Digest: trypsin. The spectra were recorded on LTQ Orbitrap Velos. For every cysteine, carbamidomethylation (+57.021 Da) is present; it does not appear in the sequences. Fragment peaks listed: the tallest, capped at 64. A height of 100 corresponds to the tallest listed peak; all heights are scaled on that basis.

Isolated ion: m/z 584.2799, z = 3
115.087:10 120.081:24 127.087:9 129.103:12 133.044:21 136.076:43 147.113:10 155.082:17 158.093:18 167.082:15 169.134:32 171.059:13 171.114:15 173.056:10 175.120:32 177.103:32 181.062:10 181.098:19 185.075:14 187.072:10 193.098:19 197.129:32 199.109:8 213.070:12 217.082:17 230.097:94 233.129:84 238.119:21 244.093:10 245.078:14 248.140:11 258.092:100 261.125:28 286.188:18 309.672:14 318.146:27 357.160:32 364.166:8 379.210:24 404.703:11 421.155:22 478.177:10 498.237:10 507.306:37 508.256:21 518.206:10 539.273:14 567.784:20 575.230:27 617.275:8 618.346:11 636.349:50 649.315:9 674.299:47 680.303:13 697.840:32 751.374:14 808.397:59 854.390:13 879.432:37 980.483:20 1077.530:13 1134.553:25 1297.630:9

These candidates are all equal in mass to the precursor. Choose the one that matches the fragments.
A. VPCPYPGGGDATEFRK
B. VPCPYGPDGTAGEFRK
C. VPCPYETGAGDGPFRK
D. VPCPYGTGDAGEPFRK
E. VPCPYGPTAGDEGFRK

Option: E; peptide: VPCPYGPTAGDEGFRK. Per candidate, the matched b and y ions number 10 for A, 14 for B, 9 for C, 12 for D and 19 for E.

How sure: very high, 99%
Peak labels: 120.081 (imm F), 127.087 (int(GP-CO)), 129.103 (y1-H2O+), 133.044 (imm C(cam)), 136.076 (imm Y), 147.113 (y1+), 155.082 (int(GP)), 169.134 (a2+), 171.114 (int(PT-CO)), 173.056 (int(GD)), 181.098 (int(PT-H2O)), 187.072 (int(EG)), 197.129 (b2+), 199.109 (int(PT)), 217.082 (int(DE-CO)), 230.097 (int(PC-CO)), 233.129 (int(PY-CO)), 244.093 (int(AGD)), 245.078 (int(DE)), 258.092 (int(PC)), 261.125 (int(PY)), 286.188 (y2-NH3+), 309.672 (y5-H2O++), 318.146 (int(PYG)), 357.160 (b3+), 404.703 (y7++), 421.155 (int(CPY)), 478.177 (int(CPYG)), 507.306 (y4+), 518.206 (int(PCPY)), 539.273 (y10++), 567.784 (y11++), 575.230 (int(PCPYG)), 617.275 (b5+), 636.349 (y5+), 649.315 (y12++), 674.299 (b6+), 697.840 (y13++), 751.374 (y6+), 808.397 (y7+), 854.390 (b8-H2O+), 879.432 (y8+), 980.483 (y9+), 1077.530 (y10+), 1134.553 (y11+), 1297.630 (y12+)